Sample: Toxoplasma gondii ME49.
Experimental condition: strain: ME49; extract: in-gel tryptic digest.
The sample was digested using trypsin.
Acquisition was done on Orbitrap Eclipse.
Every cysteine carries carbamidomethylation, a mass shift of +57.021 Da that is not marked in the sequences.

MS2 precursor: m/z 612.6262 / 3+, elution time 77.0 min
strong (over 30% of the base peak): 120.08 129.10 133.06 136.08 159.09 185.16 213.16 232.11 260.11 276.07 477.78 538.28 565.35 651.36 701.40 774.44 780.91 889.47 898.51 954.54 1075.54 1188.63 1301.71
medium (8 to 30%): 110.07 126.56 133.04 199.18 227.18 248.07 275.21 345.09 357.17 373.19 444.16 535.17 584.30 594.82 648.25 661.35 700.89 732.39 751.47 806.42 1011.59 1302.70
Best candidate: DCCVILWDLQEEKK (99%)
Formula: C79H126N20O26S2
Monoisotopic mass: 1834.8594 Da
Precursor error: -1.4 ppm
Bonds covered: 9 of 13
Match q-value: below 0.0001
From protein: WD domain, G-beta repeat-containing protein (TGME49_201710, S8F3F2)
Residues: 215-228
Order not shown by the fragments: D1-C2, Q10-E12
Fragment ions: 1075.54 = y8, 1188.63 = y9, 889.47 = y7, 651.36 = y10(2+), 276.07 = b2, 129.10 = y1-H2O, 780.91 = y12(2+), 701.40 = y11(2+) iso1, 159.09 = imm W, 538.28 = y8(2+), 1301.71 = y10, 774.44 = y6, 700.89 = y11(2+), 648.25 = b5, 594.82 = y9(2+), 661.35 = y5, 133.04 = imm C(cam), 535.17 = b4, 248.07 = a2, 275.21 = y2